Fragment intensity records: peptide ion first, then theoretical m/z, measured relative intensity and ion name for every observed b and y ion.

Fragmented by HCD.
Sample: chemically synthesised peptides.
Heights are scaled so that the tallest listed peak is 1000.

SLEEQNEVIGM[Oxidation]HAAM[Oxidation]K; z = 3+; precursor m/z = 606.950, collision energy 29
1. 147.113 [50] y1
2. 201.123 [710] b2
3. 287.144 [10] y5^2
4. 294.148 [70] y2
5. 330.166 [160] b3
6. 365.185 [80] y3
7. 389.173 [160] y7^2
8. 436.222 [70] y4
9. 445.715 [160] y8^2
10. 459.209 [50] b4
11. 495.249 [140] y9^2
12. 559.770 [90] y10^2
13. 573.281 [90] y5
14. 587.267 [20] b5
15. 616.792 [270] y11^2
16. 680.821 [240] y12^2
17. 701.310 [20] b6
18. 720.317 [30] y6
19. 727.833 [50] b13^2
20. 745.342 [410] y13^2
21. 777.338 [350] y7
22. 809.864 [1000] y14^2
23. 830.353 [30] b7
24. 890.422 [260] y8
25. 989.491 [110] y9
26. 1118.533 [30] y10
27. 1232.576 [50] y11

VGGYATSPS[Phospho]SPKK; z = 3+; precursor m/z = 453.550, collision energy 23
1. 147.113 [50] y1
2. 157.097 [240] b2
3. 186.634 [10] y3^2
4. 214.119 [80] b3
5. 362.175 [350] y6^2
6. 372.261 [50] y3
7. 377.182 [50] b4
8. 405.691 [140] y7^2
9. 448.219 [110] b5
10. 456.215 [80] y8^2
11. 491.734 [200] y9^2
12. 549.267 [30] b6
13. 601.776 [350] y11^2
14. 630.287 [1000] y12^2
15. 636.299 [30] b7
16. 723.344 [570] y6
17. 810.376 [240] y7
18. 911.423 [190] y8
19. 982.461 [90] y9

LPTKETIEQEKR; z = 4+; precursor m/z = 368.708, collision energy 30
1. 175.119 [1000] y1
2. 303.214 [846] y2
3. 345.182 [231] y5^2
4. 387.547 [77] y9^3
5. 401.725 [231] y6^2
6. 421.230 [77] y10^3
7. 432.257 [539] y3
8. 452.248 [461] y7^2
9. 453.581 [231] y11^3
10. 516.770 [615] y8^2
11. 560.315 [846] y4
12. 569.329 [154] b5
13. 580.817 [1000] y9^2
14. 631.341 [154] y10^2
15. 689.358 [1000] y5
16. 802.442 [231] y6
17. 903.489 [385] y7
18. 1032.532 [231] y8

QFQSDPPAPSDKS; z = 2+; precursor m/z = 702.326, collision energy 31
1. 234.145 [160] y2
2. 276.134 [100] b2
3. 349.172 [80] y3
4. 404.193 [20] b3
5. 436.204 [70] y4
6. 491.225 [30] b4
7. 533.257 [900] y5
8. 604.294 [70] y6
9. 606.252 [20] b5
10. 701.346 [1000] y7
11. 703.305 [590] b6
12. 798.399 [70] y8
13. 800.357 [20] b7
14. 871.394 [340] b8
15. 1055.479 [40] b10
16. 1170.506 [80] b11

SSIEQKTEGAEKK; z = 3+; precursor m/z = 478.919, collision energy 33
1. 147.113 [757] y1
2. 175.071 [557] b2
3. 266.658 [86] y5^2
4. 275.208 [500] y2
5. 288.155 [43] b3
6. 381.703 [43] y7^2
7. 404.250 [114] y3
8. 417.198 [71] b4
9. 445.751 [171] y8^2
10. 475.287 [86] y4
11. 509.780 [271] y9^2
12. 532.309 [471] y5
13. 574.301 [872] y10^2
14. 630.843 [1000] y11^2
15. 661.352 [300] y6
16. 674.359 [343] y12^2
17. 762.399 [628] y7
18. 890.494 [329] y8
19. 1018.553 [86] y9